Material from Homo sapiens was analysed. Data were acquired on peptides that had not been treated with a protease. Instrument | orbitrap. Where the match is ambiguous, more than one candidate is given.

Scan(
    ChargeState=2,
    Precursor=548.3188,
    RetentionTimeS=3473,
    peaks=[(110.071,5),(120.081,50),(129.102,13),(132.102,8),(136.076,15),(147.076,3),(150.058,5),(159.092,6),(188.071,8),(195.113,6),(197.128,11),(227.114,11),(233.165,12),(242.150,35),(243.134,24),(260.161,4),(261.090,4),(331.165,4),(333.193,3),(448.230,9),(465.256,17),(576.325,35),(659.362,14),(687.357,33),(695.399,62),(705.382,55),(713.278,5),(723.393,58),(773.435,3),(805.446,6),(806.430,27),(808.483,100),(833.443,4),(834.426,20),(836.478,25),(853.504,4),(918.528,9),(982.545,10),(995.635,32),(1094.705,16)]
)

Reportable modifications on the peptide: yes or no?
None to report.

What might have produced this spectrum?
1. SRFGKFIQL (prob. 99%)

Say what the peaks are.
120.081: immonium F
132.102: y1
227.114: b2-NH3
242.150: y2-H2O
243.134: y2-NH3
260.161: y2
333.193: int FGK
448.230: b4
576.325: b5
695.399: a6
705.382: b6-H2O
723.393: b6
808.483: a7
836.478: b7

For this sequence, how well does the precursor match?
Error in ppm: -0.6 (calculated m/z 548.3191).

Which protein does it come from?
Unconventional myosin-XIX (MYO19, Q96H55), residues 194 to 202.

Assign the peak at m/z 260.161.
Identity of m/z 260.161: y2 - the last 2 residues (QL), charge 1+.